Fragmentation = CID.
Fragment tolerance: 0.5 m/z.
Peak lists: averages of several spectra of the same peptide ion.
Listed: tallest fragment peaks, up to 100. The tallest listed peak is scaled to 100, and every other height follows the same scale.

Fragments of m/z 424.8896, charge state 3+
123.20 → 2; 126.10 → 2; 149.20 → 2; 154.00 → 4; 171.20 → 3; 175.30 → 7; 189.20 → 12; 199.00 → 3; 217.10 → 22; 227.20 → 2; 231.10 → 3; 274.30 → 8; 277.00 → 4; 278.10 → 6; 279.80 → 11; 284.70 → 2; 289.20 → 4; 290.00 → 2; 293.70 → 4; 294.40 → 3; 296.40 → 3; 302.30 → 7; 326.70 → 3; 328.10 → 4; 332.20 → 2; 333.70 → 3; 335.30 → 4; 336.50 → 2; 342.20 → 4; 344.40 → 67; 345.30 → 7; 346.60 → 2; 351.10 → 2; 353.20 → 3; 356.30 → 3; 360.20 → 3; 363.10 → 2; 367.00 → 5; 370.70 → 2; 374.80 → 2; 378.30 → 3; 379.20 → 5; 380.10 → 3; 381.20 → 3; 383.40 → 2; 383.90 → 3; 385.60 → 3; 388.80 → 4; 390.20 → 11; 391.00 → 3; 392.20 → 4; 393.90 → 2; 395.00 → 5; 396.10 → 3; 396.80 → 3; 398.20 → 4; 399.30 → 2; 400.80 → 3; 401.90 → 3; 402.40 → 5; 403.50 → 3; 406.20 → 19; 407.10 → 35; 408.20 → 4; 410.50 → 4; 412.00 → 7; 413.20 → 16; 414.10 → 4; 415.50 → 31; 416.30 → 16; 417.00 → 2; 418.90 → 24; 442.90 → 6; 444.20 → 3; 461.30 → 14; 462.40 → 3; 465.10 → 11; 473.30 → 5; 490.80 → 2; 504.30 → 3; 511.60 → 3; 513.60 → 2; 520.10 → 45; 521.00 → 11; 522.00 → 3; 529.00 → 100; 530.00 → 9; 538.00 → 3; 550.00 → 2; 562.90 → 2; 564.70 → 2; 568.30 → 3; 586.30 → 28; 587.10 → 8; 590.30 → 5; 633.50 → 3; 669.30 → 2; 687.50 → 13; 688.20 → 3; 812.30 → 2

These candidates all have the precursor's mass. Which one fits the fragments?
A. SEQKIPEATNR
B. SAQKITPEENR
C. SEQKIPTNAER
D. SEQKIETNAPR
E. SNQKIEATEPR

SEQKIPEATNR, option A. Per candidate, the matched b and y ions number 20 for A, 5 for B, 15 for C, 13 for D and 5 for E.

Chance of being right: 99%
Peaks accounted for: 289.20: y2, 390.20: y3, 461.30: y4, 590.30: y5, 687.50: y6, 344.40: y6(2+), 465.10: y8(2+), 529.00: y9(2+), 217.10: b2, 473.30: b4, 586.30: b5, 407.10: b7(2+), 520.10: y9-H2O(2+), 189.20: a2, 418.90: p-H2O(3+), 462.40: y4 13C